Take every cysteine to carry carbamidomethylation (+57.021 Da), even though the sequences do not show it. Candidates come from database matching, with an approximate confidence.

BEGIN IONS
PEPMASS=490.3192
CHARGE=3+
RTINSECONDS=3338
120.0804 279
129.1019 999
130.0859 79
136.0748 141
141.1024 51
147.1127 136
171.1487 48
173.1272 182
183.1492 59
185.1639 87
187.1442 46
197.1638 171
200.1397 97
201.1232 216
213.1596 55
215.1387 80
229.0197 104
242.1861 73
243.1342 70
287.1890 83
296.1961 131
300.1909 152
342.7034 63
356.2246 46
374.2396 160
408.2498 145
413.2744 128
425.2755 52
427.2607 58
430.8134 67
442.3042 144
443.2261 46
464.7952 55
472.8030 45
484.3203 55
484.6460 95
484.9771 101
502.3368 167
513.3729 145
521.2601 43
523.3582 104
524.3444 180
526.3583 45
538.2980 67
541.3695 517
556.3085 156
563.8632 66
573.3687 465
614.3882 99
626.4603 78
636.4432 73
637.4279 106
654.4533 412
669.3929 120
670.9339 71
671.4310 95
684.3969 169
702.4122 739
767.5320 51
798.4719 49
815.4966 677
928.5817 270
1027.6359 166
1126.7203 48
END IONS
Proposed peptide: KLTVVILEAKNLK
Probability correct: 99%
PTMs: none
Elemental formula: C68H125N17O18
Matched intensity: 82%
Cleavages seen: 11 of 12
From protein: Synaptotagmin-1 (SYT1, P21579)
Position in protein: 289-301
Taxon: Homo sapiens
Fragment assignments:
mz,ion
129.1019,y1-H2O
130.0859,y1-NH3
147.1127,y1
173.1272,internal TV-CO
185.1639,internal VI-CO
187.1442,internal LT-CO
200.1397,internal AK
201.1232,internal TV
213.1596,internal VI
215.1387,internal LT
242.1861,b2
243.1342,internal LE
287.1890,y5++
300.1909,internal TVV
342.7034,y6-H2O++
374.2396,y3
408.2498,y7++
413.2744,internal LTVV
425.2755,b4-NH3
442.3042,b4
443.2261,internal EAKN
464.7952,y8++
484.3203,y4-H2O
484.6460,p-NH3+++
484.9771,p-NH3+++ isotope
502.3368,y4
513.3729,a5
523.3582,b5-H2O
524.3444,b5-NH3
541.3695,b5
563.8632,y10++
573.3687,y5
614.3882,y11++
626.4603,a6
636.4432,b6-H2O
637.4279,b6-NH3
654.4533,b6
670.9339,y12++
671.4310,y12++ isotope
684.3969,y6-H2O
702.4122,y6
767.5320,b7
798.4719,y7-NH3
815.4966,y7
928.5817,y8
1126.7203,y10

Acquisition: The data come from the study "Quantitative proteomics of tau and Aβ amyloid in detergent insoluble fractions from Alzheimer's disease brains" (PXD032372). Taxon: Homo sapiens. Experimental condition: material: frontal cortex; clinical group: Alzheimer's disease. Peptides were produced with Lys-N as the protease. Setup: Orbitrap Eclipse, HCD.